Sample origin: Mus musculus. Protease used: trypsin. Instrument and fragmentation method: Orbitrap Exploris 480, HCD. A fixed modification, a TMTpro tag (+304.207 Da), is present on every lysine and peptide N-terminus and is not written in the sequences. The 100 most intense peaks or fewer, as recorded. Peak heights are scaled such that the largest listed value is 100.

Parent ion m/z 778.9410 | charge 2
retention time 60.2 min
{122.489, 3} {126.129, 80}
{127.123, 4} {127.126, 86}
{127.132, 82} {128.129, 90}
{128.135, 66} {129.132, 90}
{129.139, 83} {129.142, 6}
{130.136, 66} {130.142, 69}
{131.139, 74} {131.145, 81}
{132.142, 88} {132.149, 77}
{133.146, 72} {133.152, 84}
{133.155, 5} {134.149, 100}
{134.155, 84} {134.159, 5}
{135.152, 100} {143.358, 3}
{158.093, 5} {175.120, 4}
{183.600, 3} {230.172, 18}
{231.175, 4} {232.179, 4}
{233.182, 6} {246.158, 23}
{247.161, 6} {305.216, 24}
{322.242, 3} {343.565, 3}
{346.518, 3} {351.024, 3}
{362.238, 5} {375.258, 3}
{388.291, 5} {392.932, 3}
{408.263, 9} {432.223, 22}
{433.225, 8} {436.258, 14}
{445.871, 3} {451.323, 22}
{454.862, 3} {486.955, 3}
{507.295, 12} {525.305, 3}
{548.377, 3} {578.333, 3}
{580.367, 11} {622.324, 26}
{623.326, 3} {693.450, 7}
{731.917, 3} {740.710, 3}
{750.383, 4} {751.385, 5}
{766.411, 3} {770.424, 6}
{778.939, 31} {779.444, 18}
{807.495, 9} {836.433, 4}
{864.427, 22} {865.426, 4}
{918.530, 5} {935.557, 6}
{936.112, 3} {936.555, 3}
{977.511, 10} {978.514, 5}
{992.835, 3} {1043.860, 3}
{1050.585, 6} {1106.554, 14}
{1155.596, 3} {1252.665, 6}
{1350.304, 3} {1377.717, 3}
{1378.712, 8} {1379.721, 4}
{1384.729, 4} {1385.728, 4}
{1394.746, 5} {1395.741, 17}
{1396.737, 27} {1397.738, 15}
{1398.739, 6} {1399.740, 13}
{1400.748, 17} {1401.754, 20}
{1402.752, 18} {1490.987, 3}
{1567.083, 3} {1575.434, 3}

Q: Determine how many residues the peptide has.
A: It contains 8 residues.

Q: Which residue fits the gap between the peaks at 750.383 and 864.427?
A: Observed difference: 114.044. Matching residue: asparagine (N). Residue mass: 114.043.

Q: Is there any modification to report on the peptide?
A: No, none.

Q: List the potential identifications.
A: {"MADQNLEK": "99%"}

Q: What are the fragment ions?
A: 134.149 [reporter ion], 135.152 [reporter ion], 128.129 [reporter ion], 129.132 [reporter ion], 132.142 [reporter ion], 127.126 [reporter ion], 133.152 [reporter ion], 134.155 [reporter ion], 129.139 [reporter ion], 127.132 [reporter ion], 131.145 [reporter ion], 126.129 [reporter ion], 132.149 [reporter ion], 131.139 [reporter ion], 133.146 [reporter ion], 130.142 [reporter ion], 130.136 [reporter ion], 128.135 [reporter ion], 778.939 [precursor 2+], 622.324 [b(3)], 305.216 [cleaved tag], 451.323 [y(1)], 864.427 [b(5)], 779.444 [precursor 2+ M+1], 436.258 [b(1)], 1106.554 [b(7)], 507.295 [b(2)], 580.367 [y(2)], 977.511 [b(6)], 408.263 [a(1)], 807.495 [y(4)], 693.450 [y(3)], 129.142 [reporter ion], 770.424 [precursor-NH3 2+], 935.557 [y(5)], 1050.585 [y(6)], 134.159 [reporter ion], 133.155 [reporter ion], 978.514 [b(6) M+1], 918.530 [y(5)-NH3], 750.383 [b(4)], 865.426 [b(5) M+1], 127.123 [reporter ion], 836.433 [a(5)], 623.326 [b(3) M+1], 936.555 [y(5) M+1]

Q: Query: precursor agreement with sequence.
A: The calculated value is m/z 778.9335, and the resulting error is +9.6 ppm.

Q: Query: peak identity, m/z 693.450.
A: m/z: 693.450 | Ion: y(3) | Description: the last 3 residues (LEK), charge 1+

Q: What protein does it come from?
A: Vesicle transport protein USE1 (Use1, Q9CQ56), residues 218 to 225.